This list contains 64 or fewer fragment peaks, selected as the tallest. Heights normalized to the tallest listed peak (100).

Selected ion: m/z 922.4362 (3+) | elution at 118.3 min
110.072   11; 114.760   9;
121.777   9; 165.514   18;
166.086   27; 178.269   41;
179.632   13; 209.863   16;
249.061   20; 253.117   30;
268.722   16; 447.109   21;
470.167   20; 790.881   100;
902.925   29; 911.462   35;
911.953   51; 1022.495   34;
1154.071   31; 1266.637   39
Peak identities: 110.072 -> imm. H, 166.086 -> y1, 253.117 -> y2, 790.881 -> b13(2+), 902.925 -> b15-17(2+), 911.462 -> b15(2+), 1022.495 -> b8, 1266.637 -> b10
Leading candidate: YEHLTHIQMLQEGLQVMDSTASSF - high, 90%
Calculated monoisotopic mass: 2764.2837 Da; Precursor mass error: +1.1 ppm; Explained intensity: 53%; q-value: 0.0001; Protein's organism: Staphylococcus aureus

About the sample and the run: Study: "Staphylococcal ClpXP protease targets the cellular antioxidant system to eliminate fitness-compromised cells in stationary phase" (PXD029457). Species sampled: Staphylococcus aureus. Cleavage enzyme: trypsin. Spectrometer: Orbitrap Fusion Lumos.